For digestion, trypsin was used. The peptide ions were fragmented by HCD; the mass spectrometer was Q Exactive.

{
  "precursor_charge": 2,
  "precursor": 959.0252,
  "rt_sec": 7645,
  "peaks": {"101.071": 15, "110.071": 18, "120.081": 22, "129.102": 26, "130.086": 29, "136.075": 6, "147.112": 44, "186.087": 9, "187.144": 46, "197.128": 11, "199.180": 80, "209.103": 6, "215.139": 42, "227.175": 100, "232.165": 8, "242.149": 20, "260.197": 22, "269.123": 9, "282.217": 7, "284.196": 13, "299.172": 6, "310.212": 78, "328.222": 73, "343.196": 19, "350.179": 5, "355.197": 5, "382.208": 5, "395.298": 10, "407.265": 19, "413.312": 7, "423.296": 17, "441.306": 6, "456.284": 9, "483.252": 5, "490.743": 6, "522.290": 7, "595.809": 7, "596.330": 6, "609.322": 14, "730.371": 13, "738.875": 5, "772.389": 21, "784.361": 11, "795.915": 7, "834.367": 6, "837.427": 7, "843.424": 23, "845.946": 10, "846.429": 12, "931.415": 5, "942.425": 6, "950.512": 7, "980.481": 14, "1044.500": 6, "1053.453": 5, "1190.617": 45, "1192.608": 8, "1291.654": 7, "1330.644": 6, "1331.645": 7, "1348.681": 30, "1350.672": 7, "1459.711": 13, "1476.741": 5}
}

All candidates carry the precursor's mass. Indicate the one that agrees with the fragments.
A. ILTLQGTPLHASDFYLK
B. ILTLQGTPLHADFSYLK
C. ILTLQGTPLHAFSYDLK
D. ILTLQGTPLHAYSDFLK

Answer: D
Matched ions (b and y): 16 for A, 16 for B, 16 for C and 19 for D.

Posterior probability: 99%
Peak labels:
* 101.071 = imm(Q)
* 110.071 = imm(H)
* 120.081 = imm(F)
* 129.102 = y1-H2O+
* 130.086 = y1-NH3+
* 136.075 = imm(Y)
* 147.112 = y1+
* 186.087 = int(QG)
* 187.144 = int(LT-CO)
* 197.128 = int(LT-H2O)
* 199.180 = a2+
* 209.103 = int(HA)
* 215.139 = int(LT)
* 227.175 = b2+
* 242.149 = int(LQ)
* 260.197 = y2+
* 299.172 = int(LQG)
* 310.212 = b3-H2O+
* 328.222 = b3+
* 343.196 = int(TLQ)
* 407.265 = y3+
* 413.312 = a4+
* 423.296 = b4-H2O+
* 441.306 = b4+
* 490.743 = y8++
* 522.290 = y4+
* 595.809 = y10++
* 609.322 = y5+
* 738.875 = y13++
* 772.389 = y6+
* 837.427 = y15-NH3++
* 843.424 = y7+
* 845.946 = y15++
* 950.512 = parent-NH3++
* 980.481 = y8+
* 1190.617 = y10+
* 1291.654 = y11+
* 1348.681 = y12+
* 1459.711 = y13-NH3+
* 1476.741 = y13+